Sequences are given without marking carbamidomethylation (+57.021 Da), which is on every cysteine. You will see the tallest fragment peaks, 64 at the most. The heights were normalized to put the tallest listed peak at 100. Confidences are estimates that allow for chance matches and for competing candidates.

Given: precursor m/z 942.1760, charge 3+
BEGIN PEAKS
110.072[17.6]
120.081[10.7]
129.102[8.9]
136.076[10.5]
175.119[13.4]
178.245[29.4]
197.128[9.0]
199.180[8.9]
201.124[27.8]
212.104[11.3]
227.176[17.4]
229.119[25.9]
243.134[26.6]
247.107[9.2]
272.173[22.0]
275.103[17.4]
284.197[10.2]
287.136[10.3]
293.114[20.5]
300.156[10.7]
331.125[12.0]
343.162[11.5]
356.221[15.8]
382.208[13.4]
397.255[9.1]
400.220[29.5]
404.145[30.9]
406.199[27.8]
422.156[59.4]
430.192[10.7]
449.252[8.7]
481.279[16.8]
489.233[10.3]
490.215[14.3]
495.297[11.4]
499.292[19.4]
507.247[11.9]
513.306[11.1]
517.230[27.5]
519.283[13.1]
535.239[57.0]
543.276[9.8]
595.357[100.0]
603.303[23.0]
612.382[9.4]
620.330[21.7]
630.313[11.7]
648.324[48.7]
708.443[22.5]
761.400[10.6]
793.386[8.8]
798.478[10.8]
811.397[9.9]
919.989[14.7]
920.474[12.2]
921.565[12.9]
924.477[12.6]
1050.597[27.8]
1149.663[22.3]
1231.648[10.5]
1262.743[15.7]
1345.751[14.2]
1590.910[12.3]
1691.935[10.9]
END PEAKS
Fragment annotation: 397.255 -> y(3) +HLK; 595.357 -> y(5) +PT; 708.443 -> y(6) +I; 1050.597 -> y(9) +ENV; 1149.663 -> y(10) +V; 1262.743 -> y(11) +L; 1691.935 -> y(16); 229.119 -> b(2) +VE; 300.156 -> b(3) +A; 129.102 -> y(1)-H2O; 481.279 -> y(4)-NH3; 201.124 -> a(2); 287.136 -> int ATGG; 331.125 -> int TGGD; 343.162 -> int VEN; 449.252 -> int IPTH; 110.072 -> imm(H); 120.081 -> imm(F)
Candidate sequences: {"VEAGTFMIAAAATGGDVLVENVIPTHLK": "90%"}
Mods: none | Precursor mass error: +7.8 ppm | Explained intensity: 31% | Cleavages seen: 9 of 27 | Protein: UDP-N-acetylglucosamine 1-carboxyvinyltransferase (murA, Q2RFY2) | Position in protein: 235-262 | Measured neutral mass: 2823.506 Da | Residues the ladder does not order: V1-E2, G4-A12, T13-V17, E20-V22, P24-T25, H26-K28

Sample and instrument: Sample organism: Moorella thermoacetica ATCC 39073. Sample conditions: strain: ATCC 39073. Digestion was done with trypsin. Spectra were acquired by HCD fragmentation; the instrument was Orbitrap Fusion Lumos.